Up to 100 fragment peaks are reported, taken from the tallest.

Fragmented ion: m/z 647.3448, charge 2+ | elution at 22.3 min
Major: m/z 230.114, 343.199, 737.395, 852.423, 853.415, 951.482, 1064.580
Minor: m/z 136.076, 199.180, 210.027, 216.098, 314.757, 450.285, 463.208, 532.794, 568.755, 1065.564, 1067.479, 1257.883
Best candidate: TQLVDTADKFR (very strong)
Modified residues: none | Monoisotopic mass: 1292.6725 Da | Mass error: +2.0 ppm | Bonds covered: 5 of 10
Fragment assignments: b2 230.114, b3 343.199, y3 450.285, y9++ 532.794, y6 737.395, y7 852.423, y8 951.482, y9 1064.580

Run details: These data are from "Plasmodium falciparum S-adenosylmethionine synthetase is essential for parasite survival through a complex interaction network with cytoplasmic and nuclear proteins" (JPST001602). Proteins were digested with trypsin. Fragment ions were generated by HCD.